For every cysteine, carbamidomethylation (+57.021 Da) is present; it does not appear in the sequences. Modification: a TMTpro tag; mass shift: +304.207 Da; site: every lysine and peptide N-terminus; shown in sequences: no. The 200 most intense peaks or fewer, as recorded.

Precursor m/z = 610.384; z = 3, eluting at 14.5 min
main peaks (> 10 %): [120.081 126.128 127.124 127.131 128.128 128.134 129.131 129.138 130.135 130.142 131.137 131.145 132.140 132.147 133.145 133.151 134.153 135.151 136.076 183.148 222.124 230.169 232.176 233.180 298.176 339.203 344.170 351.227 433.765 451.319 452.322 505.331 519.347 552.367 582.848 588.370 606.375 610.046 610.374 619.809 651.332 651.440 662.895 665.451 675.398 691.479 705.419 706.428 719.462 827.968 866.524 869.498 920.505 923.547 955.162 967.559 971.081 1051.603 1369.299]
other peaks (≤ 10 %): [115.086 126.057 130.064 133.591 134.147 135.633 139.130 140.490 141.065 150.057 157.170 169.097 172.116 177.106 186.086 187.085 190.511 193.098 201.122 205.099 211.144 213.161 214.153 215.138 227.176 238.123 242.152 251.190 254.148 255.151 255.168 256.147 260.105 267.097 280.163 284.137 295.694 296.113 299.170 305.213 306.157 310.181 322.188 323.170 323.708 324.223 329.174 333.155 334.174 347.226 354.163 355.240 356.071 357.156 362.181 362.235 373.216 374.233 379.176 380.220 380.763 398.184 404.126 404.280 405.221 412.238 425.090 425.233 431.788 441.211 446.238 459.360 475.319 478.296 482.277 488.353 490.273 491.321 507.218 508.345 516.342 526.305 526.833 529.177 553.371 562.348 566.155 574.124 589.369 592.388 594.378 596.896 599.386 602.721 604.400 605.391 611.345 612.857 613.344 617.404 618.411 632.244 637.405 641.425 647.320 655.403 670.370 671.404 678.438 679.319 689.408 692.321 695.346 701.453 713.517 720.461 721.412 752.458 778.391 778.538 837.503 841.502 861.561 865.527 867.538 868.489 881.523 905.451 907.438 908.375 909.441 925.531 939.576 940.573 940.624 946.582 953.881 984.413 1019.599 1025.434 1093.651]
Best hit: SLTLFGQLLTK 99%
Modifications: only the fixed ones
Bond coverage: 9 of 10
Protein: Plexin-A1 (PLXNA1, Q9UIW2)
Neutral mass: 1828.130 Da
Peak annotations: 120.081: F immonium, 126.128: reporter ion, 127.124: reporter ion, 127.131: reporter ion, 128.128: reporter ion, 128.134: reporter ion, 129.131: reporter ion, 129.138: reporter ion, 130.135: reporter ion, 130.142: reporter ion, 131.137: reporter ion, 131.145: reporter ion, 132.140: reporter ion, 132.147: reporter ion, 133.145: reporter ion, 133.151: reporter ion, 134.147: reporter ion, 134.153: reporter ion, 135.151: reporter ion, 299.170: internal-GQL, 305.213: intact tag, 324.223: y3-H2O++, 333.155: internal-FGQ, 380.763: y4-H2O++, 446.238: internal-LFGQ, 451.319: y1, 452.322: y1 isotope, 505.331: b2, 552.367: y2, 553.371: y2 isotope, 588.370: b3-H2O, 589.369: b3-H2O isotope, 606.375: b3, 665.451: y3, 701.453: b4-H2O, 719.462: b4, 720.461: b4 isotope, 778.538: y4, 866.524: b5, 923.547: b6, 946.582: y6-NH3, 1051.603: b7, 1093.651: y7-NH3

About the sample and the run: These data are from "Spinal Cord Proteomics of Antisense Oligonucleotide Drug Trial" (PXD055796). The sample material stems from Homo sapiens. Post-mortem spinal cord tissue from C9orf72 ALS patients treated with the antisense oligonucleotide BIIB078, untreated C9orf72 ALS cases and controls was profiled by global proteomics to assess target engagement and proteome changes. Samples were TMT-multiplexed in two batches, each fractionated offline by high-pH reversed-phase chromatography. Experimental condition: run type: fraction series; material: spinal cord tissue; extract: high-pH reversed-phase peptide fraction; fraction: 58. The peptides come from proteins digested with trypsin. Mass spectrometer Orbitrap Astral, fragmentation HCD.